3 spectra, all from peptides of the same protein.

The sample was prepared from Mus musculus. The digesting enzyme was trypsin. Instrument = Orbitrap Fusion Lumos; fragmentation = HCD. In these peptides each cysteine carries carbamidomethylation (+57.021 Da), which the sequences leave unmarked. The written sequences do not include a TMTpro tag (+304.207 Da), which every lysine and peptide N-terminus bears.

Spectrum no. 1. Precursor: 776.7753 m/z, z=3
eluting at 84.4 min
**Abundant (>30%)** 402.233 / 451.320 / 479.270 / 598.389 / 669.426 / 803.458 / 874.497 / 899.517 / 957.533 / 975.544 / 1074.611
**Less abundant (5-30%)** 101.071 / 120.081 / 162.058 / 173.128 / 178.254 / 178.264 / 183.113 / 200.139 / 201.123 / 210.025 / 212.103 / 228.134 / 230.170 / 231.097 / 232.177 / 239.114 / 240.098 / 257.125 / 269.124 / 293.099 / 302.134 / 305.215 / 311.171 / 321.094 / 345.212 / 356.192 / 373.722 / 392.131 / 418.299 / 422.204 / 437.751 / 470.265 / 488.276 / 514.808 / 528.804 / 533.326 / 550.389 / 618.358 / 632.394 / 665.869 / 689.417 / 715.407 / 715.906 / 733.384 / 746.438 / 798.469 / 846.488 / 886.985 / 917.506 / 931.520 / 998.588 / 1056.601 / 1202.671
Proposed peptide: LDVGGGATVQQVTEAFK
Match confidence: 99%
Assigned peaks:
mz,ion
451.320,y1
598.389,y2
669.426,y3
899.517,y5
957.533,b8-H2O
975.544,b8
874.497,b7
803.458,b6
1074.611,b9
533.326,b2
632.394,b3
257.125,QQ internal
798.469,y4
746.438,b5
1056.601,b9-H2O
689.417,b4
1202.671,b10
228.134,VQ internal
998.588,y6
418.299,b1
356.192,VQQ internal
231.097,TE internal
305.215,tag ion
101.071,immonium Q
173.128,TV-CO internal
183.113,TV-H2O internal
201.123,TV internal
120.081,immonium F
302.134,TEA internal
200.139,VQ-CO internal

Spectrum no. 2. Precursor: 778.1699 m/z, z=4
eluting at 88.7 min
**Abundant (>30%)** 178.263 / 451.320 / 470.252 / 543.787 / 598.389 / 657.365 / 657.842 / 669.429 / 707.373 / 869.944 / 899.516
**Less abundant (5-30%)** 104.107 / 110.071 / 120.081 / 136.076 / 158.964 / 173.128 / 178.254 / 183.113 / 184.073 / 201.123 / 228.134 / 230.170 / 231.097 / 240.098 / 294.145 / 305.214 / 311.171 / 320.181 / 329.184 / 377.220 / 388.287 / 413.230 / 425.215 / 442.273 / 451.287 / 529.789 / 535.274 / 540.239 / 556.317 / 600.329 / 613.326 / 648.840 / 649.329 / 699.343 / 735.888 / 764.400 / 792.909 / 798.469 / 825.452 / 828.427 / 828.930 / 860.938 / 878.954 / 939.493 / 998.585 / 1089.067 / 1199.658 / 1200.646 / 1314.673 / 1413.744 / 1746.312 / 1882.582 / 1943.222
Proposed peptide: HGGTPANFLDVGGGATVQQVTEAFK
Match confidence: 99%
Assigned peaks:
mz,ion
657.842,b10(2+)
451.320,y1
598.389,y2
543.787,b8(2+)
470.252,b7(2+)
669.429,y3
869.944,b16-H2O(2+)
657.365,b4
899.516,y5
707.373,b11(2+)
798.469,y4
792.909,b14(2+)
305.214,tag ion
600.329,b9(2+)
120.081,immonium F
828.930,b15(2+) M+1
939.493,b7
442.273,b1
649.329,b10-NH3(2+)
231.097,TE internal
825.452,b6
828.427,b15(2+)
998.585,y6
878.954,b16(2+)
329.184,b4(2+)
764.400,b13(2+)
228.134,VQ internal
648.840,b10-H2O(2+)
413.230,b6(2+)
1314.673,b10
320.181,b4-H2O(2+)
735.888,b12(2+)
1413.744,b11
1199.658,b9
556.317,b3
535.274,b8-NH3(2+)
201.123,TV internal
183.113,TV-H2O internal
173.128,TV-CO internal
110.071,immonium H

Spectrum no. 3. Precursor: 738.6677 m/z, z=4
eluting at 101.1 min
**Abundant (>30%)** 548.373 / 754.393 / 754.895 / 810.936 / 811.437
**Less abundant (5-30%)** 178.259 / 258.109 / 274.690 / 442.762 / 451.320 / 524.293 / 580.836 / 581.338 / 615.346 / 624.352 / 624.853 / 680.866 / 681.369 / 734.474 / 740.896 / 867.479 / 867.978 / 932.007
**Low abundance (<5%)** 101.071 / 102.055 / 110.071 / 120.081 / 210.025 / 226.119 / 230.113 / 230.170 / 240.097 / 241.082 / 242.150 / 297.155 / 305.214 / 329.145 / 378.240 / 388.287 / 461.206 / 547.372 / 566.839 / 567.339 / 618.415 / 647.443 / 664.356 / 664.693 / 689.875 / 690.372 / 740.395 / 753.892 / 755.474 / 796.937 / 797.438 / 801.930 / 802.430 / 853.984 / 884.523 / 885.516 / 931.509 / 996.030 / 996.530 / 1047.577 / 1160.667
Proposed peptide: LSLHEYLSMELLQEAGVSVPK
Match confidence: 99%
Assigned peaks:
mz,ion
548.373,y2
754.895,b10(2+) M+1
754.393,b10(2+)
811.437,b11(2+) M+1
810.936,b11(2+)
615.346,b8-H2O(2+)
524.293,b6(2+)
624.853,b8(2+) M+1
274.690,y2(2+)
624.352,b8(2+)
451.320,y1
442.762,b5(2+)
581.338,b7(2+) M+1
867.978,b12(2+) M+1
258.109,QE internal
580.836,b7(2+)
734.474,y4
681.369,b9-H2O(2+) M+1
680.866,b9-H2O(2+)
867.479,b12(2+)
932.007,b13(2+) M+1
242.150,LQ internal
618.415,b3
647.443,y3
802.430,b11-H2O(2+) M+1
101.071,immonium Q
690.372,b9(2+) M+1
884.523,b5
305.214,tag ion
378.240,b4(2+)
931.509,b13(2+)
801.930,b11-H2O(2+)
755.474,b4
689.875,b9(2+)
1160.667,b7
1047.577,b6
329.145,QEA internal
102.055,immonium E
461.206,LSME internal
110.071,immonium H
240.097,QE-H2O internal
996.030,b14(2+)
230.113,QE-CO internal

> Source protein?
Succinate--CoA ligase [ADP-forming] subunit beta, mitochondrial (Sucla2, Q9Z2I9).

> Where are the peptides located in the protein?
LSLHEYLSMELLQEAGVSVPK (53-73), HGGTPANFLDVGGGATVQQVTEAFK (338-362), LDVGGGATVQQVTEAFK (346-362).

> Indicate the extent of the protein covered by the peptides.
10% coverage, from 46 of 463 residues.